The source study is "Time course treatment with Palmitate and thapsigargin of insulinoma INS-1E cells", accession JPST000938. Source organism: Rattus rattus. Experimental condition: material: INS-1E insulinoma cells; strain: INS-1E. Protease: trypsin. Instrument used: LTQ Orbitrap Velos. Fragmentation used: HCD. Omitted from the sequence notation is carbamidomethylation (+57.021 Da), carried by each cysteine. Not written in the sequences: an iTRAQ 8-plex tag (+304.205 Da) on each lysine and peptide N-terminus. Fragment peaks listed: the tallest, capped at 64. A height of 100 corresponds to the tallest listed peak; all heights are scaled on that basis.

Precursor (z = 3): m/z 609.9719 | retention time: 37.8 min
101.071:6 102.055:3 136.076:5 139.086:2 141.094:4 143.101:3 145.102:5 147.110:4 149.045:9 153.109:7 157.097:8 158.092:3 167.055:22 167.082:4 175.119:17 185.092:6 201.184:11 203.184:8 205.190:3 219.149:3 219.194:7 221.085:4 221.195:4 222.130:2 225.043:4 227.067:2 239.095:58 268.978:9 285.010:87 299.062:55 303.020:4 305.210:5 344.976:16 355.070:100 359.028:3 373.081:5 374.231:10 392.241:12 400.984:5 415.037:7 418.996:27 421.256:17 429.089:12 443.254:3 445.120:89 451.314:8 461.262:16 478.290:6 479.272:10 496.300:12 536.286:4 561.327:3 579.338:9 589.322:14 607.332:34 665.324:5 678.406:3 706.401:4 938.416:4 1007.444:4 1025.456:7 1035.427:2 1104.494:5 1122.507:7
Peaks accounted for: {"175.119": "y1 +R", "421.256": "y3 +FV", "536.286": "y4 +D", "665.324": "y5 +E", "938.416": "y8 +GSE", "1025.456": "y9 +S", "1122.507": "y10 +P", "392.241": "b1 +S", "479.272": "b2 +S", "607.332": "b3 +Q", "706.401": "b4 +V", "158.092": "y1-NH3", "1007.444": "y9-H2O", "1104.494": "y10-H2O", "461.262": "b2-H2O", "589.322": "b3-H2O", "579.338": "a3", "678.406": "a4", "101.071": "imm Q", "102.055": "imm E", "305.210": "tag ion"}
Leading candidate: SSQVPSGSEEDFVR
Confidence: 99%
Formula: C70[13C]7H122N21[15N]O29 | Monoisotopic mass: 1826.8953 Da | Explained intensity: 23% | Source protein: Interleukin-6 receptor subunit beta (Il6st, P40190) | Neutral mass: 1826.894 Da